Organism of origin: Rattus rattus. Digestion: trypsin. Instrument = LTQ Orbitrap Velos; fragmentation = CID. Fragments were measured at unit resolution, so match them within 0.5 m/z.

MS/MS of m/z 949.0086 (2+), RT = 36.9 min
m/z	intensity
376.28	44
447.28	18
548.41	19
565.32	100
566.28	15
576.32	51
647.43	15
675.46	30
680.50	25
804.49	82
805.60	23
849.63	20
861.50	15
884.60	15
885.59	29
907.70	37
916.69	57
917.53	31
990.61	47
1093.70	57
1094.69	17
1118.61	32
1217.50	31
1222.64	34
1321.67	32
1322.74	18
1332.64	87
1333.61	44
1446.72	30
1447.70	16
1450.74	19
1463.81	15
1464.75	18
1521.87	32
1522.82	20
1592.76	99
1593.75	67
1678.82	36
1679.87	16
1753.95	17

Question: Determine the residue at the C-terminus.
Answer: K, that is, lysine.

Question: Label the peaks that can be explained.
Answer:
376.28	b1
447.28	b2
548.41	a3 or y2-NH3
565.32	y2
566.28	y2 M+1
576.32	b3
647.43	a4
675.46	b4
680.50	y3
804.49	b5
805.60	b5 M+1
861.50	b6
907.70	y5
990.61	b7
1093.70	y7
1094.69	y7 M+1
1118.61	b8
1217.50	b9
1222.64	y8
1321.67	y9
1322.74	y9 M+1
1332.64	b10
1333.61	b10 M+1
1446.72	b11
1447.70	b11 M+1
1450.74	y10
1521.87	y11
1522.82	y11 M+1

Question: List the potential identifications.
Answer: [iTRAQ8plex]-AAEVEGEQVDNK[iTRAQ8plex] (very strong)

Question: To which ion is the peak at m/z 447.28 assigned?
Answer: The peak at m/z 447.28 is assigned to b2, which represents the first 2 residues (AA), charge 1+.